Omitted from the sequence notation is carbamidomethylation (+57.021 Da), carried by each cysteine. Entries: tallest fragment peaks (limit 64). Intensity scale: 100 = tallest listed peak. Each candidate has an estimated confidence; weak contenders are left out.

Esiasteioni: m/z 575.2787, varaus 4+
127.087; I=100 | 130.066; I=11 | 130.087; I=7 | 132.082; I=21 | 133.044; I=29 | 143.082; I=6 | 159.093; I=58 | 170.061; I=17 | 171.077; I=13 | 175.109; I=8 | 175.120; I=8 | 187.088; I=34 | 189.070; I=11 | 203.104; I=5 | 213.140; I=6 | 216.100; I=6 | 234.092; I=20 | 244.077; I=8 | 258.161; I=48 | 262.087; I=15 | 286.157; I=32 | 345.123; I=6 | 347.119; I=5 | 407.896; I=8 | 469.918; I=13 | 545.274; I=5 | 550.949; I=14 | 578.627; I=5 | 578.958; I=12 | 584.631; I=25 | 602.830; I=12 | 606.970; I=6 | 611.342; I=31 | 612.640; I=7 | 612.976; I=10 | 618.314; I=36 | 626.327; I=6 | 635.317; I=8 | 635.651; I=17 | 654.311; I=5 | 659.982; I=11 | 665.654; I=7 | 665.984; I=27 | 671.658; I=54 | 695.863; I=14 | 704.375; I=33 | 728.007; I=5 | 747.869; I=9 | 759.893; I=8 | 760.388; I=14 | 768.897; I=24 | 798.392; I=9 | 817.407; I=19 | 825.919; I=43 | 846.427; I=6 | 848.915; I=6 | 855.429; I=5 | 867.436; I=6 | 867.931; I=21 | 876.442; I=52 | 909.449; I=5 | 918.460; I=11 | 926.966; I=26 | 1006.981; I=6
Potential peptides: {"VWCTTNEGEPMRIVYRMR": 0.90}
Formula: C98H156N30O28S3; Mass error: -0.5 ppm; Share of listed intensity explained: 64%; Cleavages seen: 8 of 17; Stretches of unproven order: V1-W2, G8-E9, P10-M17
Fragment matches: y1 175.120, y9^2+ 611.342, y9^3+ 407.896, y11^2+ 704.375, y11^3+ 469.918, y12^2+ 768.897, y13^2+ 825.919, y13^3+ 550.949, y14^2+ 876.442, y14^3+ 584.631, y15^2+ 926.966, y15^3+ 618.314, y16^2+ 1006.981, y16^3+ 671.658, b2 286.157, y9-17^2+ 602.830, y11-17^2+ 695.863, y12-18^2+ 759.893, y12-17^2+ 760.388, y13-17^2+ 817.407, y14-18^2+ 867.436, y14-17^2+ 867.931, y15-17^2+ 918.460, a2 258.161, internal-TT-28 175.109, internal-TT 203.104, internal-TN 216.100, internal-CT-28 234.092, internal-CT-18 244.077, internal-CT 262.087, internal-WC 347.119, imm. C(cam) 133.044, imm. W 159.093

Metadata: The proteins underwent trypsin digestion. The instrument was Orbitrap Exploris 480, and the fragmentation method was HCD.